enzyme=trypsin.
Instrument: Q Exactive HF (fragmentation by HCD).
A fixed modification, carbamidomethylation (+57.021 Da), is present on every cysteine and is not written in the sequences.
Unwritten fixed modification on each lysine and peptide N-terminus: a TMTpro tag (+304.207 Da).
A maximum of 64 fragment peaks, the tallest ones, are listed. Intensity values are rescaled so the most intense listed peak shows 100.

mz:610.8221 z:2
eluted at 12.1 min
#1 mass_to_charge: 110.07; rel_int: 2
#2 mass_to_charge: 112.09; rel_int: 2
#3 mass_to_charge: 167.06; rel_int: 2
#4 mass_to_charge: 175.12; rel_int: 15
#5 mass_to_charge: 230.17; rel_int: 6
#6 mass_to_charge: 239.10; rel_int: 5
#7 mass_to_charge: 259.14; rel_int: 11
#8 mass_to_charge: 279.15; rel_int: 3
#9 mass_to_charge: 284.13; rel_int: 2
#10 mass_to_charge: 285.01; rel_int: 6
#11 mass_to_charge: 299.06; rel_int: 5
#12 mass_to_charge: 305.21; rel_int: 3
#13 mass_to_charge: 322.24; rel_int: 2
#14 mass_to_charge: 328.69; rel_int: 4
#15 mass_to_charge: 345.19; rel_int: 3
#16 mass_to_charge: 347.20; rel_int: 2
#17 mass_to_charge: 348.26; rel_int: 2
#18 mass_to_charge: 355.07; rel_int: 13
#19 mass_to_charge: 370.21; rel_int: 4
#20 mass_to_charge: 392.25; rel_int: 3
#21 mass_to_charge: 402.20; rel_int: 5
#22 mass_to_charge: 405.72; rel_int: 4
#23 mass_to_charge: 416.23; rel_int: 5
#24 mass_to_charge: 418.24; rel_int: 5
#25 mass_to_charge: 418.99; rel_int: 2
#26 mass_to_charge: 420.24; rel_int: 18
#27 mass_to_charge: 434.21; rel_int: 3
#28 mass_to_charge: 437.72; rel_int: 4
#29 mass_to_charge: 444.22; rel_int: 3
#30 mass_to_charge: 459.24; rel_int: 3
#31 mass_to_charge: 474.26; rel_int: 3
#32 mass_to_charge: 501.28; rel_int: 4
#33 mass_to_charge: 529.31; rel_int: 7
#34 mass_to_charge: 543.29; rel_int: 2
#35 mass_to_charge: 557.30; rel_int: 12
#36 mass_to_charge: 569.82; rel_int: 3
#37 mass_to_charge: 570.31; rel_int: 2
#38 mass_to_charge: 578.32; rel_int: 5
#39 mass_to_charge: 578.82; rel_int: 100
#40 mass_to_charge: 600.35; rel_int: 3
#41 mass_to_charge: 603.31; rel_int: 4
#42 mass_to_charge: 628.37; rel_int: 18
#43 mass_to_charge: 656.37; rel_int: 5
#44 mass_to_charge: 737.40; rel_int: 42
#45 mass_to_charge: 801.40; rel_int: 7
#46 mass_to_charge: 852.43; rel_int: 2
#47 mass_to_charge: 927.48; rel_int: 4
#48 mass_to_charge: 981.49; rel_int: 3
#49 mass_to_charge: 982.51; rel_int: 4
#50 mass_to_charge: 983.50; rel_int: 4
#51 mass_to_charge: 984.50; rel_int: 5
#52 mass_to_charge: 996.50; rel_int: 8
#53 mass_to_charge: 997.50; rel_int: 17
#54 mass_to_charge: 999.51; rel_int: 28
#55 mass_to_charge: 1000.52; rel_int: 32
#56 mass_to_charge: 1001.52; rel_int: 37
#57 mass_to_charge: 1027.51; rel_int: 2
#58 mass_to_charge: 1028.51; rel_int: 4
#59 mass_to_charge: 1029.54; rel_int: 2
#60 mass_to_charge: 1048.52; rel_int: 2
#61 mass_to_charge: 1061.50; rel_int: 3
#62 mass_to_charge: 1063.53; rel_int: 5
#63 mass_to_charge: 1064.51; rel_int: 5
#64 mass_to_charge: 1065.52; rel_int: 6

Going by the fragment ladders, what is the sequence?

At charge 2+, a precursor m/z of 610.8221 gives a neutral mass of 1219.630 Da.

We read the y series from the C-terminus, starting from water plus a proton (19.018):
y1 175.12: +156.10 = R
y3 347.20: +172.08 = a gap that could be A + T
y4 418.24: +71.04 = A
y ion 801.40: +383.16 = an unread stretch
Subtract the last y ion from the whole peptide (MH+): 419.24 = D with the terminal +304.21

The b series goes from the N-terminus, and its starting value is a proton (1.007):
b1 420.24: +419.23 = D with the terminal +304.21
b2 557.30: +137.06 = H
b3 656.37: +99.07 = V

Given the precursor mass, the b ion at 656.37 and the y ion at 418.24 break bonds that are 147.03 apart: M(+15.99)

So far the sequence reads DHVM[Oxidation]A(172.08 Da)R, with masses in place of the unread parts.

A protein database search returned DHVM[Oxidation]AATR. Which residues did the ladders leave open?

Gap 172.08 -> AT (172.085)
Peptide mass: 1219.630 Da (calculated).

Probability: 99%
Annotated peaks: 175.12 = y1, 347.20 = y3, 418.24 = y4, 801.40 = y7, 420.24 = b1, 557.30 = b2, 656.37 = b3, 437.72 = b5 2+, 259.14 = y2-NH3, 501.28 = y5-CH4SO, 600.35 = y6-CH4SO, 737.40 = y7-CH4SO, 1028.51 = b7-H2O, 392.25 = a1, 529.31 = a2, 628.37 = a3, 578.82 = precursor-CH4SO 2+, 110.07 = imm. H, 112.09 = imm. R-NH3, 305.21 = cleaved tag